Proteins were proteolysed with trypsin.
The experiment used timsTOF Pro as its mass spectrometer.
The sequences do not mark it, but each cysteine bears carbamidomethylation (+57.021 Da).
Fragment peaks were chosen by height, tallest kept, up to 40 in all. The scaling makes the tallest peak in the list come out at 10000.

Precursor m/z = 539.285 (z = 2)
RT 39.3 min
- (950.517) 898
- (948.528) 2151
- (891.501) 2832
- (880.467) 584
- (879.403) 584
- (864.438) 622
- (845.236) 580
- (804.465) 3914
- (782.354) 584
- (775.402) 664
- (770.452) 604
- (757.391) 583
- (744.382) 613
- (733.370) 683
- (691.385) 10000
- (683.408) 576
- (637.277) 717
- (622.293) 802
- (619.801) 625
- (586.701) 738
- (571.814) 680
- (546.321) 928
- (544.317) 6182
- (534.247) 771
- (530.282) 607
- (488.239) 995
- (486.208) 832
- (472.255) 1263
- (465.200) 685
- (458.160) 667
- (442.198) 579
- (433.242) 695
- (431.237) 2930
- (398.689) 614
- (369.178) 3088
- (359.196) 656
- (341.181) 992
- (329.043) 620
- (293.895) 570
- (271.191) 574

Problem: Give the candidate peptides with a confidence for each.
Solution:
  EGSIFINAAR 0.99

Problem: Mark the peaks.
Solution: b4-18 = 369.178, y4 = 431.237, parent-18^2 = 530.282, b5 = 534.247, y5 = 544.317, y6 = 691.385, y7 = 804.465, y8 = 891.501, y9 = 948.528

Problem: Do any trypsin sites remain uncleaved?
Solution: No.

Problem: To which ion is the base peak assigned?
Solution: The ion y6 gives the peak at m/z 691.385; it corresponds to the last 6 residues (FINAAR), charge 1+.

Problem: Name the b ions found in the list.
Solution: b5.

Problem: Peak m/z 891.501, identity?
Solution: m/z 891.501 corresponds to y8, i.e. the last 8 residues (SIFINAAR), charge 1+.